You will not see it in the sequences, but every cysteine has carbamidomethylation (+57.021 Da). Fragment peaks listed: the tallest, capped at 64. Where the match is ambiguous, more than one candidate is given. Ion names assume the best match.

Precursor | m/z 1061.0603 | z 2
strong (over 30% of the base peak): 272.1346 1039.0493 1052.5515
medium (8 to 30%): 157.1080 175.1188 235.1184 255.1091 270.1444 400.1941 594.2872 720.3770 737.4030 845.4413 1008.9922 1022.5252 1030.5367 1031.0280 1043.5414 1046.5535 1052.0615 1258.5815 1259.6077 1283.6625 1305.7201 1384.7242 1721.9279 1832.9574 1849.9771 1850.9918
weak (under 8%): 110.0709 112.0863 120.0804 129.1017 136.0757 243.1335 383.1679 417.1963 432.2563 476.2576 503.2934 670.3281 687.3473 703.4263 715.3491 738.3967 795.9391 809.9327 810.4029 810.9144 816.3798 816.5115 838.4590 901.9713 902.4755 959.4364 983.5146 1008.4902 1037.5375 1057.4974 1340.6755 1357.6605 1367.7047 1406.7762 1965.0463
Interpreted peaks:
110.0709	Imm-H
112.0863	Imm-R-NH3
120.0804	Imm-F
157.1080	y1-H2O
175.1188	y1
235.1184	internal-PH
255.1091	b2-NH3
272.1346	b2
383.1679	b3-NH3
400.1941	b3
432.2563	y4
476.2576	internal-PHALG
503.2934	y5
715.3491	b6
720.3770	y7-NH3
737.4030	y7
809.9327	b15++
838.4590	y8
845.4413	b16++
901.9713	b17++
902.4755	b17++ 13C
1052.0615	prec-H2O++
1052.5515	prec-NH3++
1057.4974	b10
1283.6625	b12
1305.7201	y13
1367.7047	b13-NH3
1384.7242	b13
1406.7762	y14
1721.9279	y17
1832.9574	y18-NH3
1849.9771	y18
1850.9918	y18 13C
1965.0463	y19
Call: RDQPAFTPSGILTPHALGSR
Confidence: confident, 99%
PTMs: none
Molecular formula: C93H149N29O28
Precursor mass error: -3.1 ppm
Intensity explained: 63%
Backbone bonds with an ion: 12 of 19
Organism: Homo sapiens
Neutral mass: 2120.106 Da

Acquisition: Biological source: Homo sapiens. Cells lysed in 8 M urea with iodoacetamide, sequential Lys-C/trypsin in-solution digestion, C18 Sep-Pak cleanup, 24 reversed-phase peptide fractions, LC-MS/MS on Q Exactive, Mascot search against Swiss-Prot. The sample: run type: fraction series; strain: HCCLM3; material: cells; health: hepatocellular carcinoma; method: Q Exactive, data-dependent LC-MS/MS. Fragmentation | HCD.